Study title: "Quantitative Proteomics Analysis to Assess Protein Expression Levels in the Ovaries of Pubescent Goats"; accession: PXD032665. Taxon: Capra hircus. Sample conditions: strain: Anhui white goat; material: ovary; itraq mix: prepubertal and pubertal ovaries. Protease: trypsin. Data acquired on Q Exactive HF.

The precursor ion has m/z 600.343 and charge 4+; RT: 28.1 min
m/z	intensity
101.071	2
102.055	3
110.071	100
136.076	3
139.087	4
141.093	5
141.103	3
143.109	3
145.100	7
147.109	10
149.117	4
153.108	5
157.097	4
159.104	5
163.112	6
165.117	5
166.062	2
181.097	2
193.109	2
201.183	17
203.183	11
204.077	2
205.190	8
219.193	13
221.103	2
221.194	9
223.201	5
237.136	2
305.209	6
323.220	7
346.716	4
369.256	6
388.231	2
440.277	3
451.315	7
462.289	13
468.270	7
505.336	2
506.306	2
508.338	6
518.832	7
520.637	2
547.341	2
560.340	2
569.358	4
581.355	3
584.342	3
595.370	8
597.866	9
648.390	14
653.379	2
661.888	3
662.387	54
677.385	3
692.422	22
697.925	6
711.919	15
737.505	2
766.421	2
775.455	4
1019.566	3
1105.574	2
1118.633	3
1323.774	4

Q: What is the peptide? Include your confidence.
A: [+304.2054]-K[+304.2054]GEITGEVHM[+15.9949]PSGK[+304.2054], 99%

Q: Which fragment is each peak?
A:
451.315,y1
508.338,y2
595.370,y3
692.422,y4
346.716,y4(2+)
737.505,b1
369.256,b1(2+)
462.289,b3(2+)
518.832,b4(2+)
569.358,b5(2+)
597.866,b6(2+)
1323.774,b7
662.387,b7(2+)
711.919,b8(2+)
520.637,b9(3+)
775.455,y5-64
653.379,b7-18(2+)
584.342,precursor-64(4+)
237.136,internal-VH
102.055,imm E
110.071,imm H
305.209,cleaved tag

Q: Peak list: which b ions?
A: b1, b3, b4, b5, b6, b7, b8 and b9.

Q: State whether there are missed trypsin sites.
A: 1 left uncut: after K1.

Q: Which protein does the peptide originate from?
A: Filamin B (FLNB, A0A452ETD8), residues 1757 to 1770; the same sequence is also encoded elsewhere (other genes: 8).

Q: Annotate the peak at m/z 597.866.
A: m/z 597.866 is identified as b6(2+), representing the first 6 residues (KGEITG), charge 2+.